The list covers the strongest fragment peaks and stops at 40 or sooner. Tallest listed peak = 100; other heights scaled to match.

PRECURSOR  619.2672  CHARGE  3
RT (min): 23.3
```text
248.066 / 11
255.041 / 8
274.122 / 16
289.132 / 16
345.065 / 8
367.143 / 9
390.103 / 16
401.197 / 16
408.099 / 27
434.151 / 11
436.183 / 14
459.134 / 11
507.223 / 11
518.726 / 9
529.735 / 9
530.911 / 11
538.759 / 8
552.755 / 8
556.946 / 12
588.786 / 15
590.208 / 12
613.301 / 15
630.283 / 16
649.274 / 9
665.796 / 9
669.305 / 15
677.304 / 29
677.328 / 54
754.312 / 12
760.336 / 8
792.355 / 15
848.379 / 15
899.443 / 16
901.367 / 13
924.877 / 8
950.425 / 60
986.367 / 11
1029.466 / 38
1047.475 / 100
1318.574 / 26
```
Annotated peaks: 436.183 = y3, 507.223 = y4, 677.328 = y6, 792.355 = y7, 950.425 = y9, 1047.475 = y10, 848.379 = y15^2, 408.099 = b3, 1029.466 = y10-18, 1318.574 = y12-17, 274.122 = internal C[+57.0215]I, 289.132 = internal C[+57.0215]K, 434.151 = internal C[+57.0215]IC[+57.0215]
Shortlist:
  C[+57.0215]SC[+57.0215]IC[+57.0215]KPGTDGLAC[+57.0215]EK (99%)
Chemical formula: C72H122N22O27S4 | Theoretical neutral mass: 1854.7733 Da | Precursor mass error: +3.5 ppm | Backbone bonds with an ion: 8 of 15

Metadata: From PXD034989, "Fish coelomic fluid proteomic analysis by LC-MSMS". Digested with trypsin. Acquired on timsTOF Pro.